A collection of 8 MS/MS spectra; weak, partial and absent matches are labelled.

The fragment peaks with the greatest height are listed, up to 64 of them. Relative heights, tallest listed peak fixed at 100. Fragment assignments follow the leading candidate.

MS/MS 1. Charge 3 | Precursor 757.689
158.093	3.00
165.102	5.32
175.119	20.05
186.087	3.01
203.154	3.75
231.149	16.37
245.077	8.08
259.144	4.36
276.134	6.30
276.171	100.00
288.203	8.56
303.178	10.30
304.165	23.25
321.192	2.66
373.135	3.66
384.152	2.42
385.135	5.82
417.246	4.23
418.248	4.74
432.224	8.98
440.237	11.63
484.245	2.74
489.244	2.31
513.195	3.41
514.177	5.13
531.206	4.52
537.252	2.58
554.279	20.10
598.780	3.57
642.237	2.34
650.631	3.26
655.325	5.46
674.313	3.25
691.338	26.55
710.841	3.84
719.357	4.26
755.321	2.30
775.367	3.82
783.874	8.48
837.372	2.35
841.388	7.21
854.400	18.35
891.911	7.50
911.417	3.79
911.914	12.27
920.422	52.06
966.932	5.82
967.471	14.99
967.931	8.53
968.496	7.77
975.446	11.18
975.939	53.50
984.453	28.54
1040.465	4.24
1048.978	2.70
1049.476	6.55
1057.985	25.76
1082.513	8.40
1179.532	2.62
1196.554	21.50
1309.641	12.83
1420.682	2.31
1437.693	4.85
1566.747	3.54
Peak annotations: y1+ +R = 175.12 | y2+ +Q = 303.18 | y3+ +H = 440.24 | y4+ +N = 554.28 | y5+ +H = 691.34 | y6+ +Y = 854.40 | y7++ +L = 484.25 | y8+ +D = 1082.51 | y9+ +N = 1196.55 | y9++ = 598.78 | y10+ +L = 1309.64 | y10++ = 655.33 | y11+ +Q = 1437.69 | y11++ = 719.36 | y12+ +E = 1566.75 | y12++ = 783.87 | y13++ +D = 841.39 | y14++ +T = 891.91 | y15++ +G = 920.42 | y16++ +Q = 984.45 | y17++ +F = 1057.99 | b2+ +[Carbamidomethyl]-VF = 304.17 | b3+ +Q = 432.22 | b4+ +G = 489.24 | b17++ = 1048.98 | y1-NH3+ = 158.09 | y4-NH3+ = 537.25 | y5-NH3+ = 674.31 | y6-NH3+ = 837.37 | y9-NH3+ = 1179.53 | y11-NH3+ = 1420.68 | y11-NH3++ = 710.84 | y12-NH3++ = 775.37 | y15-H2O++ = 911.42 | y15-NH3++ = 911.91 | y16-H2O++ = 975.45 | y17-NH3++ = 1049.48 | b16-H2O++ = 975.94 | b17-NH3++ = 1040.47 | a2+ = 276.17 | QG internal = 186.09 | DE internal = 245.08 | FQ internal = 276.13 | DEQ internal = 373.14
Top hit: [Carbamidomethyl]-VFQGTDEQLNDLYHNHQR, fairly confident
Mods: carbamidomethylation on the N-terminus
Formula: C97H143N31O33
From protein: DNA repair protein RAD50 (RAD50, Q92878)

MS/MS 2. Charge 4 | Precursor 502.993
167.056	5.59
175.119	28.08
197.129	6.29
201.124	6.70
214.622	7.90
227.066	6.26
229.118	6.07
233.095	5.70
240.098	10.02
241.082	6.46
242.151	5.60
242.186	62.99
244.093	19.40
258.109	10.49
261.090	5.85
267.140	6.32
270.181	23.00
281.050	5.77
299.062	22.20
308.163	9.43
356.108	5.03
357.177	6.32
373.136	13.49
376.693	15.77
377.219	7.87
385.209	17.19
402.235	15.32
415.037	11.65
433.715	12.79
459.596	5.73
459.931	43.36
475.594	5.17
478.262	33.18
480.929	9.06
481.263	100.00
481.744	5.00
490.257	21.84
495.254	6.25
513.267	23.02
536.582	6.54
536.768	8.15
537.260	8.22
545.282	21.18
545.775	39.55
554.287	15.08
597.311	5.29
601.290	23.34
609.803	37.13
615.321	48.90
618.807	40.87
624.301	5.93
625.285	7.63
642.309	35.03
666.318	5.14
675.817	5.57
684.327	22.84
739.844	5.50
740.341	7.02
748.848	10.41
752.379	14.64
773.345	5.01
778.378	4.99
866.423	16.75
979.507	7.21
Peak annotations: y1+ +R = 175.12 | y4+ +TTT = 478.26 | y5+ +H = 615.32 | y5++ = 308.16 | y6+ +H = 752.38 | y6++ = 376.69 | y7+ +N = 866.42 | y7++ = 433.72 | y8+ +L = 979.51 | y8++ = 490.26 | y9++ +Q = 554.29 | y10++ +E = 618.81 | y11++ +M = 684.33 | y12++ +E = 748.85 | b2+ +K[Formyl]L = 270.18 | b3+ +D = 385.21 | b4+ +Q = 513.27 | b5+ +E = 642.31 | b6+ +M = 773.35 | y5-H2O+ = 597.31 | y8-NH3++ = 481.74 | y9-H2O++ = 545.28 | y9-NH3++ = 545.78 | y10-H2O++ = 609.80 | y11-NH3++ = 675.82 | y12-H2O++ = 739.84 | y12-NH3++ = 740.34 | b4-H2O+ = 495.25 | b5-H2O+ = 624.30 | b5-NH3+ = 625.29 | a2+ = 242.19 | LD-CO internal = 201.12 | LD internal = 229.12 | EM-CO internal = 233.10 | QE-H2O internal = 240.10 | QL internal = 242.15 | DQ internal = 244.09 | QE internal = 258.11 | EM internal = 261.09 | LDQ internal = 357.18 | DQE internal = 373.14
Top hit: K[Formyl]LDQEMEQLNHHTTTR, tentative; [Formyl]-KLDQEMEQLNHHTTTR, doubtful
From protein: DNA repair protein RAD50 (RAD50, Q92878)

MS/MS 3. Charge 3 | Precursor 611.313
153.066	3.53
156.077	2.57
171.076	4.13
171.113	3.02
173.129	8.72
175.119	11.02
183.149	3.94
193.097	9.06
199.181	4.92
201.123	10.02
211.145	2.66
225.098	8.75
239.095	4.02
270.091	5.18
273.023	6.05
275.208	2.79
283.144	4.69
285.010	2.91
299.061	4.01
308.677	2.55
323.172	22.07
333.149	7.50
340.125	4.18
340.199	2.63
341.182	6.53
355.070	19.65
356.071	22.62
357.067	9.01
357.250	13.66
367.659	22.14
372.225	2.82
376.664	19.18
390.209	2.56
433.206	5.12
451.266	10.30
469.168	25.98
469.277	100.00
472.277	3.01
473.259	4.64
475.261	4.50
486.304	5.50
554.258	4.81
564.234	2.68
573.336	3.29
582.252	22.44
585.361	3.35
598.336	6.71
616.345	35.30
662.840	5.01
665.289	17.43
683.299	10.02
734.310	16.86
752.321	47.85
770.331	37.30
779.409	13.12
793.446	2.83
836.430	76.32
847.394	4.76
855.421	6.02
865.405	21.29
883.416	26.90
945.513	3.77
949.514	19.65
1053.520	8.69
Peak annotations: y2+ +KK = 275.21 | y3+ +N[Ammonia-loss] = 372.23 | y4+ +P = 469.28 | y5+ +F = 616.35 | y5++ = 308.68 | y6+ +Y = 779.41 | y6++ = 390.21 | y7+ +G = 836.43 | y8+ +L = 949.51 | y8++ = 475.26 | b2+ +HS = 225.10 | b3+ +D = 340.13 | b4+ +E = 469.17 | b5+ +L = 582.25 | b6+ +T = 683.30 | b7+ +S = 770.33 | b8+ +L = 883.42 | b10+ +LG = 1053.52 | y4-H2O+ = 451.27 | b6-H2O+ = 665.29 | b6-H2O++ = 333.15 | b7-H2O+ = 752.32 | b7-H2O++ = 376.66 | b8-H2O+ = 865.41 | b8-H2O++ = 433.21 | a5+ = 554.26 | a8+ = 855.42 | LG internal = 171.11 | SL-CO internal = 173.13 | SL internal = 201.12 | PN[Ammonia-loss]K internal = 323.17
Top hit: HSDELTSLLGYFPN[Ammonia-loss]KK, doubtful

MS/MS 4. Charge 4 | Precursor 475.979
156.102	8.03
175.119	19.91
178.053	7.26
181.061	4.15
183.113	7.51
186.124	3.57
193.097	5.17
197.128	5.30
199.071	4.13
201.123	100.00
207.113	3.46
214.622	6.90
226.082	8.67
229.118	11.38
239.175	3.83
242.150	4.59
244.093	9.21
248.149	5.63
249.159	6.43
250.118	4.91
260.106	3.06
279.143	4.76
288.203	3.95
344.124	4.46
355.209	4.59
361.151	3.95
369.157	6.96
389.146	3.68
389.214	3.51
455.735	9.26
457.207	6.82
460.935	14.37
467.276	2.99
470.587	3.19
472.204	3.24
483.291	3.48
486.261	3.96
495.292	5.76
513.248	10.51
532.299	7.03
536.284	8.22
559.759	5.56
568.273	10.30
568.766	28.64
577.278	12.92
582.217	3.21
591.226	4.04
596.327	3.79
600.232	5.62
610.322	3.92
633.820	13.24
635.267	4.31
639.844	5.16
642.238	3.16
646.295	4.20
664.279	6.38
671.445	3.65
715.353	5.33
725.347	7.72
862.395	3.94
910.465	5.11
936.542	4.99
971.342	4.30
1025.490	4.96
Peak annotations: y3+ +YK[Carbamidomethyl]K = 495.29 | y3++ = 248.15 | y4+ +D = 610.32 | y5+ +D = 725.35 | y7+ +GK = 910.47 | y7++ = 455.74 | y8+ +D = 1025.49 | y8++ = 513.25 | y9++ +Q = 577.28 | y10++ +I = 633.82 | y11++ +Y = 715.35 | b2+ +DI = 229.12 | b4+ +EN = 472.20 | b5+ +Y = 635.27 | b11++ = 646.30 | y9-H2O++ = 568.27 | y9-NH3++ = 568.77 | a2+ = 201.12 | GK internal = 186.12 | EN-H2O internal = 226.08 | IQ internal = 242.15 | EN internal = 244.09
Top hit: DIENYIQDGKDDYK[Carbamidomethyl]K, tentative; DIENYIQDGKDDYKK[Carbamidomethyl], doubtful

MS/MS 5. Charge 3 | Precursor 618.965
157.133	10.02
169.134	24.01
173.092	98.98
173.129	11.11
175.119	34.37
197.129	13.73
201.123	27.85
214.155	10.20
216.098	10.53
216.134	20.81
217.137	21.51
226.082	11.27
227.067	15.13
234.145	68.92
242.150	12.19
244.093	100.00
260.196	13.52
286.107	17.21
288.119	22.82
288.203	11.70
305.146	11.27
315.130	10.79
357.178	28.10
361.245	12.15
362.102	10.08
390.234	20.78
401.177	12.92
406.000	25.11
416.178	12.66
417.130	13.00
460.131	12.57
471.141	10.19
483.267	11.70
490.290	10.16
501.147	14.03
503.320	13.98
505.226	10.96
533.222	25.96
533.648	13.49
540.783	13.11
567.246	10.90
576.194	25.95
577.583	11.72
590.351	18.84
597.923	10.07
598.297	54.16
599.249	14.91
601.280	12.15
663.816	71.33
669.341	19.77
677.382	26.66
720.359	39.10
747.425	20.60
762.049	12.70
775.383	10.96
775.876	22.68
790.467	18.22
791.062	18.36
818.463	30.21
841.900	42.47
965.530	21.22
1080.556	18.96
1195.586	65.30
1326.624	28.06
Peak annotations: y2+ +LK = 260.20 | y3+ +T = 361.25 | y4+ +E = 490.29 | y6+ +EK = 747.43 | y7+ +A = 818.46 | y8+ +F = 965.53 | y8++ = 483.27 | y9+ +D = 1080.56 | y9++ = 540.78 | y10+ +N[Deamidated] = 1195.59 | y10++ = 598.30 | y11+ +M = 1326.62 | y11++ = 663.82 | y12++ +L = 720.36 | y14++ +N[Deamidated]Q = 841.90 | b2+ +TA = 173.09 | b3+ +N[Deamidated] = 288.12 | b4+ +Q = 416.18 | y13-H2O++ = 775.38 | y13-NH3++ = 775.88 | QL-CO internal = 214.16 | N[Deamidated]Q-CO internal = 216.10 | QL internal = 242.15 | N[Deamidated]Q internal = 244.09 | AN[Deamidated]Q internal = 315.13 | N[Deamidated]QL internal = 357.18 | MN[Deamidated]D internal = 362.10
Top hit: TAN[Deamidated]QLMN[Deamidated]DFAEKETLK, fairly confident
Mods: deamidation on N3 and deamidation on N7
Formula: C79H127N19O30S
From protein: DNA repair protein RAD50 (RAD50, Q92878)

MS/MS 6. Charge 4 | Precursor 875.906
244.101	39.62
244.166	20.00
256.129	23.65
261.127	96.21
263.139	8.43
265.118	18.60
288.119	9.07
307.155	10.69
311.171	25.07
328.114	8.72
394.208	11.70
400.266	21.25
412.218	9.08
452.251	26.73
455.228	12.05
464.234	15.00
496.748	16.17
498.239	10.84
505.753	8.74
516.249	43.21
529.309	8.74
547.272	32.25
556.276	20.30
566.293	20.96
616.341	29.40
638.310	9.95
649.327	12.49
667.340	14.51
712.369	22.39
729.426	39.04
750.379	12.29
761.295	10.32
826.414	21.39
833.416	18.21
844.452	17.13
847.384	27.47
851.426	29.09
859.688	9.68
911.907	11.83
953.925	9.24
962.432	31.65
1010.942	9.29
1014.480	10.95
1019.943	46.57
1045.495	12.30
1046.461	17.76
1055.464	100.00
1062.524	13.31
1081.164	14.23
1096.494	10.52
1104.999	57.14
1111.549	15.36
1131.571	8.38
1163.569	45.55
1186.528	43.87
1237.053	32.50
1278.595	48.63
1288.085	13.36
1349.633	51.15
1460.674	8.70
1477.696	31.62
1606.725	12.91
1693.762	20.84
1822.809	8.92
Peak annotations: y2+ +PK = 244.17 | y3+ +R = 400.27 | y4+ +E = 529.31 | y5+ +S = 616.34 | y6+ +L = 729.43 | y7+ +D = 844.45 | y8+ +W[Dioxidation] = 1062.52 | y9+ +T = 1163.57 | y10+ +D = 1278.60 | y11+ +A = 1349.63 | y12+ +Q = 1477.70 | y13+ +E = 1606.73 | y14+ +S = 1693.76 | y14++ = 847.38 | y15+ +E = 1822.81 | y15++ = 911.91 | y16++ +T = 962.43 | y17++ +D = 1019.94 | y18++ +A = 1055.46 | y19++ +V = 1105.00 | y20++ +Y = 1186.53 | y21++ +T = 1237.05 | b2+ +LM[Oxidation] = 261.13 | b5+ +PSA = 516.25 | b7+ +PV = 712.37 | b8+ +N = 826.41 | y8-NH3+ = 1045.50 | y12-NH3+ = 1460.67 | y16-NH3++ = 953.93 | y17-H2O++ = 1010.94 | y18-H2O++ = 1046.46 | y19-NH3++ = 1096.49 | b5-CH4SO+ = 452.25 | b5-H2O+ = 498.24 | b11-H2O+ = 1111.55 | PSA internal = 256.13 | YV internal = 263.14 | TY internal = 265.12 | ADT internal = 288.12 | PVN internal = 311.17 | PVNT internal = 412.22 | PSAPVN internal = 566.29
Top hit: LM[Oxidation]PSAPVNTTTYVADTESEQADTW[Dioxidation]DLSERPK, fairly confident
Mods: oxidation on M2 and dioxidation on W24
Formula: C148H230N38O58S
From protein: Nibrin (NBN, O60934)

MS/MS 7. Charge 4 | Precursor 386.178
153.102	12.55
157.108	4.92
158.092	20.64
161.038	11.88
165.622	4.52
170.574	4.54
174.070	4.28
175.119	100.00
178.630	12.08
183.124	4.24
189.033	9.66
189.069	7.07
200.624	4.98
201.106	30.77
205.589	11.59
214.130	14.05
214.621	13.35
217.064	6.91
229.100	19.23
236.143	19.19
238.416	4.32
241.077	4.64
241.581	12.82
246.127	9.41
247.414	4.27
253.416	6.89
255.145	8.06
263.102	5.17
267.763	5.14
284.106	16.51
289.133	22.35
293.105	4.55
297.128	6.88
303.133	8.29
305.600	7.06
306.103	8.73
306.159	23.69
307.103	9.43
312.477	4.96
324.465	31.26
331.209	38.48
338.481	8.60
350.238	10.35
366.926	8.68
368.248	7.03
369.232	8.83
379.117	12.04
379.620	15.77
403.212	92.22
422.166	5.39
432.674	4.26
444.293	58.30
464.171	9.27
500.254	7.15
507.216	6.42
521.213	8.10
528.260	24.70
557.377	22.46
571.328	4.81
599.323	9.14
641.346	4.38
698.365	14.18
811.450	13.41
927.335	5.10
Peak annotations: y1+ +R = 175.12 | y2+ +M = 306.16 | y3+ +P = 403.21 | b2++ +RR = 157.11 | b3++ +D = 214.62 | b4++ +E[Cation:Fe] = 305.60 | b5++ +M[Oxidation] = 379.12 | b7+ +LG = 927.34 | b7++ = 464.17 | y1-NH3+ = 158.09 | y2-NH3+ = 289.13
Top hit: RRDEM[Oxidation]LGLVPMR with an iron(III) ion in place of three protons (+52.911 Da) (unlocalised), fairly confident
From protein: DNA repair protein RAD50 (RAD50, Q92878)

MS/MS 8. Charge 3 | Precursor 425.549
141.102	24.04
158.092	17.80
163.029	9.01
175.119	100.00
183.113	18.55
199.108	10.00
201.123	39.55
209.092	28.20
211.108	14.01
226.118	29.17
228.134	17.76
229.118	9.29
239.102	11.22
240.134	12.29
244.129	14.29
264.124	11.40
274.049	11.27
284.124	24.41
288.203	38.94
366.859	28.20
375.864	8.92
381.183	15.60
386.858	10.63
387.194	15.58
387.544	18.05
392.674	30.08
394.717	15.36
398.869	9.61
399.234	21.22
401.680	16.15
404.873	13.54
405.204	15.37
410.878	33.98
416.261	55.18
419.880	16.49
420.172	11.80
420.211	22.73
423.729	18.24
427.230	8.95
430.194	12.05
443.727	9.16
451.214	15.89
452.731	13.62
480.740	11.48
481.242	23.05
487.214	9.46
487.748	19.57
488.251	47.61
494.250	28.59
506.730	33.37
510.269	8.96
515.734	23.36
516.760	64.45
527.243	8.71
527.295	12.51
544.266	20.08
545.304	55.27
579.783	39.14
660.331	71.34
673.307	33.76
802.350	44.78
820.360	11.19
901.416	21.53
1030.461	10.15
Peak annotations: y1+ +R = 175.12 | y2+ +I = 288.20 | y3+ +Q = 416.26 | y4+ +E = 545.30 | y5+ +D = 660.33 | y6++ +K = 394.72 | y8++ +AD = 487.75 | b4+ = 487.21 | b7++ +KDE = 430.19 | y1-NH3+ = 158.09 | y3-NH3+ = 399.23 | y4-H2O+ = 527.30 | b2-NH3+ = 284.12
Top hit: DK[Carbamidomethyl]ADKDEQIR, doubtful; DKAD[Carbamidomethyl]KDEQIR, doubtful; [Carbamidomethyl]-DKADKDEQIR, doubtful

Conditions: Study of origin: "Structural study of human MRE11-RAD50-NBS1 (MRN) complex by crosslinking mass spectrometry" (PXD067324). The sample material stems from Homo sapiens. The protease used was trypsin. The instrument in this experiment was Orbitrap Exploris 480. Fragment peaks have been charge-reduced to 1+ wherever their charge could be determined.